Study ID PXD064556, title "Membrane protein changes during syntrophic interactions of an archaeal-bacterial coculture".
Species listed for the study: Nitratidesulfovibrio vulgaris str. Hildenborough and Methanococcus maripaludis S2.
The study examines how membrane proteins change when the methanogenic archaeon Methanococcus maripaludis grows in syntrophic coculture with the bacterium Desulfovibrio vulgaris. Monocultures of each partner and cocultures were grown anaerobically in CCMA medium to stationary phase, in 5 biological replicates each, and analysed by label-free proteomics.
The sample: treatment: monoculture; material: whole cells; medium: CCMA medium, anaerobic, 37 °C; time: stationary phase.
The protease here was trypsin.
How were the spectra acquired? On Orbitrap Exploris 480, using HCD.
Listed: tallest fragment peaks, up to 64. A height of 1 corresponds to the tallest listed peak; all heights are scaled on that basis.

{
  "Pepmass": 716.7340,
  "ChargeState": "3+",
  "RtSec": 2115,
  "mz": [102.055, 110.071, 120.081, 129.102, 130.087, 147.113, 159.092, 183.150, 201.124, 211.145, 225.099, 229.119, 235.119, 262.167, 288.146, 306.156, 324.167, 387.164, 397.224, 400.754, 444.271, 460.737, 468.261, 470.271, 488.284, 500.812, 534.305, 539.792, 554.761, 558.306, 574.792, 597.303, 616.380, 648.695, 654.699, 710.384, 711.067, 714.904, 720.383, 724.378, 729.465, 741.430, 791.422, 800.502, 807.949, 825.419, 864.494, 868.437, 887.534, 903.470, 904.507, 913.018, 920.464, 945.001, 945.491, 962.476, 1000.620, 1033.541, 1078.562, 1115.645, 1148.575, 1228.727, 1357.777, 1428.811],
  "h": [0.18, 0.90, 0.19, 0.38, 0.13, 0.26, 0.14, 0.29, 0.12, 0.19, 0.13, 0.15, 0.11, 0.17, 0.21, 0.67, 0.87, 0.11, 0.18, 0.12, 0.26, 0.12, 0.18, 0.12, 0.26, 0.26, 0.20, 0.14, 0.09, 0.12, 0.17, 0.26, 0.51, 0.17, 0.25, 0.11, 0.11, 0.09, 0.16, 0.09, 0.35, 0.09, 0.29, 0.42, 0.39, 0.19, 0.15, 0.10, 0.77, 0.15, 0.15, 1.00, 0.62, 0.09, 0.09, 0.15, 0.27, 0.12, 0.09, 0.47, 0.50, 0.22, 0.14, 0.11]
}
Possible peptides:
#1 VSHPIWAEIDLSAIKNNIK 99%
Calculated mass: 2147.1739 Da | Precursor error: +2.9 ppm | Bond coverage: 16 of 18 | Measured neutral mass: 2147.180 Da | Residues whose order the peaks leave open: V1-S2
Assigned peaks: 102.06: imm E, 110.07: imm H, 129.10: y_1-H2O+, 130.09: y_1-NH3+, 147.11: y_1+, 159.09: imm W, 183.15: internal PI-CO, 201.12: internal LS, 211.15: internal PI, 225.10: internal SH, 229.12: internal ID, 235.12: internal HP, 306.16: b_3-H2O+, 324.17: b_3+, 397.22: internal PIW, 400.75: y_7++, 444.27: y_8++, 460.74: b_8++, 468.26: internal PIWA, 470.27: y_4-H2O+, 488.28: y_4+, 500.81: y_9++, 534.31: b_5+, 574.79: b_10++, 597.30: internal PIWAE, 616.38: y_5+, 654.70: y_17+++, 714.90: y_13++, 720.38: b_6+, 729.47: y_6+, 791.42: b_7+, 800.50: y_7+, 807.95: y_14++, 864.49: y_15++, 887.53: y_8+, 904.51: y_16-NH3++, 913.02: y_16++, 920.46: b_8+, 945.00: b_17++, 1000.62: y_9+, 1033.54: b_9+, 1115.65: y_10+, 1148.58: b_10+, 1228.73: y_11+, 1357.78: y_12+, 1428.81: y_13+